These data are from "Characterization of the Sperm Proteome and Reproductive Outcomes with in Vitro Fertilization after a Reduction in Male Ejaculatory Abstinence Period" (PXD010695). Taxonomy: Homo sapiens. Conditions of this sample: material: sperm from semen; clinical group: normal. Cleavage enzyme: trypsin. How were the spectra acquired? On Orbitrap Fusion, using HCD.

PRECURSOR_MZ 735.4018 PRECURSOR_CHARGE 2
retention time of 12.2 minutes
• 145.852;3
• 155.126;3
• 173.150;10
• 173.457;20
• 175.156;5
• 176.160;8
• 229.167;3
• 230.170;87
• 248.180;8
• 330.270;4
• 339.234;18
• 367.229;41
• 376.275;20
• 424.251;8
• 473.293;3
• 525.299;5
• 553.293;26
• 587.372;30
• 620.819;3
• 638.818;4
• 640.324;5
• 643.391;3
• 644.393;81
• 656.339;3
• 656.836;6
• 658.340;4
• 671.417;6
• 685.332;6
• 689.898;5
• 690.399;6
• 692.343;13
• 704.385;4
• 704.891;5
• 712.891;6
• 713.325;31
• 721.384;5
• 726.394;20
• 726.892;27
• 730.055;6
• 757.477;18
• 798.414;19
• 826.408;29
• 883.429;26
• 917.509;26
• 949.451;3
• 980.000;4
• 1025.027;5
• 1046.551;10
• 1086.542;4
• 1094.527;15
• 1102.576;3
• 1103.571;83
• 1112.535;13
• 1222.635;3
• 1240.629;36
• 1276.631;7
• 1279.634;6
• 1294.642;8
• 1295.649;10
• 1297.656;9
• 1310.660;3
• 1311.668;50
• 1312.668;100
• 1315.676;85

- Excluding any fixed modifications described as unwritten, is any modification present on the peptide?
  Yes, it has a TMT 6/10/11-plex tag on the N-terminus, carbamidomethylation on C4 and a TMT 6/10/11-plex tag on K9.

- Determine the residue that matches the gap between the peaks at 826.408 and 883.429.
  The distance between the peaks is 57.021, which fits the residue mass of glycine (G), 57.021.

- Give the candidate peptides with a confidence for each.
  [TMT6plex]-HGEC[Carbamidomethyl]IGPNK[TMT6plex]
Match confidence: high, 99%
Also possible: none

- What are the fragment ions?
  whole tag: 230.170
a1: 339.234
b1: 367.229
y1: 376.275
b2: 424.251
y2-NH3: 473.293
a3: 525.299
b3: 553.293
y3: 587.372
y4: 644.393
a4: 685.332
b4: 713.325
precursor-H2O++: 726.394
precursor-NH3++: 726.892
y5: 757.477
a5: 798.414
b5: 826.408
b6: 883.429
y6: 917.509
y7: 1046.551
y8-NH3: 1086.542
b8: 1094.527
y8: 1103.571